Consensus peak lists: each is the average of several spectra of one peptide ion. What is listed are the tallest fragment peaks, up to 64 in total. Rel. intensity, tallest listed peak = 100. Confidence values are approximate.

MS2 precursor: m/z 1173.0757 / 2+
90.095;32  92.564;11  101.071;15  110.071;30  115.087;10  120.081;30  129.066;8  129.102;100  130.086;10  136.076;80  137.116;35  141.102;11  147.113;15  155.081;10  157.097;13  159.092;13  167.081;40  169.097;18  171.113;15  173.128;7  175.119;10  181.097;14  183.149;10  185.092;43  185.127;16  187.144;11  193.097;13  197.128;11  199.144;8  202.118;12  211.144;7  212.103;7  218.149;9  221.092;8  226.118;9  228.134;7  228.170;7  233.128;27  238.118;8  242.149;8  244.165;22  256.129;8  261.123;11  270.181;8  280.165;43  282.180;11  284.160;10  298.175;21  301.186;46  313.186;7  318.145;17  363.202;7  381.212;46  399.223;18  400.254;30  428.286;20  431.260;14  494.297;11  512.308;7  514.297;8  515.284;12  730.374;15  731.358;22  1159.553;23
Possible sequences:
1. LAPSLTLGCGSWGGNSISEN(+0.98)VGPK - 0.50
2. LAPSLTLGCGSWGGN(+0.98)SISENVGPK - 0.40
These differ only in where the modification sits.
From protein: Bifunctional aldehyde-alcohol dehydrogenase AdhE (adhE, P0A9Q7) | Location: 413-436 | Taxon: Escherichia coli
Ion assignments (best match): 129.102: y1-H2O, 130.086: y1-NH3, 147.113: y1, 159.092: W immonium, 185.127: b2, 244.165: y2, 282.180: b3, 284.160: y3-NH3, 301.186: y3, 400.254: y4, 515.284: y5, 731.358: y7, 1159.553: y12

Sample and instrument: Taxon: Escherichia coli. Fragmentation mode: HCD.